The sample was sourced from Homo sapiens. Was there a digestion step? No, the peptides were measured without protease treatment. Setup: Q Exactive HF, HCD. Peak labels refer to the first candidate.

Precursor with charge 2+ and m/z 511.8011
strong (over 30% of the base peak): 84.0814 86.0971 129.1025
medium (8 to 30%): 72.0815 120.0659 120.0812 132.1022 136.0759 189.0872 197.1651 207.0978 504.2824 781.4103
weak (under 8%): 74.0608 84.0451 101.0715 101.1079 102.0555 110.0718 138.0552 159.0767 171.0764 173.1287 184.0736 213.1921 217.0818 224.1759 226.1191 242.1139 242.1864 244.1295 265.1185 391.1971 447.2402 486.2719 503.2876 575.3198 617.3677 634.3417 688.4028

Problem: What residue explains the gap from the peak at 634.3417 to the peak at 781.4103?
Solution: The interval measures 147.0686 and matches phenylalanine (F), residue mass 147.0684.

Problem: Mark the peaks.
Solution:
ion	m/z
imm. T	74.0608
imm. K-NH3	84.0814
imm. L/I	86.0971
a1	101.1079
y1-H2O	102.0555
y1	120.0659
imm. F	120.0812
y2-H2O	189.0872
y2	207.0978
b2-H2O	224.1759
b2	242.1864
b4-NH3^2+	244.1295
int(FDK)	391.1971
b4-H2O	486.2719
prec-NH3^2+	503.2876
b4	504.2824
y6	634.3417
y7	781.4103

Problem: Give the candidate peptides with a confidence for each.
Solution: KLFDKIAST - 0.99